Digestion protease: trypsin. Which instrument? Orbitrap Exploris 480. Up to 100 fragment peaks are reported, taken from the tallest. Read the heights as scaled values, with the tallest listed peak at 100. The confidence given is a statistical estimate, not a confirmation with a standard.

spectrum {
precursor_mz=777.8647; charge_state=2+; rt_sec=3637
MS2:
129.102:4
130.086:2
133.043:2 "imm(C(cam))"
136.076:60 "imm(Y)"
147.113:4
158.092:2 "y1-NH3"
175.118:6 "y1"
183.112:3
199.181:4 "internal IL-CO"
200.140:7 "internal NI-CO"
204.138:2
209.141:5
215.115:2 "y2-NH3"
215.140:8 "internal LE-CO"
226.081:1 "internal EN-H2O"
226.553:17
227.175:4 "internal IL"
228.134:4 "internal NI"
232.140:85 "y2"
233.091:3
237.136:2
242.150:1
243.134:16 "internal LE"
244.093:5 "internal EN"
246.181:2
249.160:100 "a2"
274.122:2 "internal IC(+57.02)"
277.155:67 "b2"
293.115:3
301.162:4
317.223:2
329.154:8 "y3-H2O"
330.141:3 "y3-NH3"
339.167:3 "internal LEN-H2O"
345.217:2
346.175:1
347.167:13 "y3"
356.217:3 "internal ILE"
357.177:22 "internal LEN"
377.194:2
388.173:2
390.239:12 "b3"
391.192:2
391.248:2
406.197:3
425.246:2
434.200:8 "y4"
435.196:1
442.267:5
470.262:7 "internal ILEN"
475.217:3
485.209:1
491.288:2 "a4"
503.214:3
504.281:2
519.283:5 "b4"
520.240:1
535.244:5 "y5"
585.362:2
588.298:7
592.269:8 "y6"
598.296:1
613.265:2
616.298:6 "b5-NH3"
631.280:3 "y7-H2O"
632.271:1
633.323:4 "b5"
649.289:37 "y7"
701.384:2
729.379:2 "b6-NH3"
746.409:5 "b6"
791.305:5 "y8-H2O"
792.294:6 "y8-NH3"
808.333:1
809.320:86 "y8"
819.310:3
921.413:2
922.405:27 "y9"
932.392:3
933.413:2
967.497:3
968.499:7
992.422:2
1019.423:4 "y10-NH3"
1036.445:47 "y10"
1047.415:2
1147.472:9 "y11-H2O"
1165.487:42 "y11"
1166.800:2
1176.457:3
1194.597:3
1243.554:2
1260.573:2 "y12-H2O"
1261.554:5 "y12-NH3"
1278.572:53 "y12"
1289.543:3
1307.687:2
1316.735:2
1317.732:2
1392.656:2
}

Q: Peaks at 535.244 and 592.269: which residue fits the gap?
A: The match is glycine (G): gap 57.025, residue mass 57.021.

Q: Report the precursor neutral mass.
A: The calculation (m/z − 1.00728) × 2 returns 1553.715 Da.

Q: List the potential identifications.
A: YILENIC(+57.02)GGTSN(+0.98)GR - 0.99

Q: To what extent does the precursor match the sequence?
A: The error is +0.3 ppm, given a calculated m/z of 777.8645.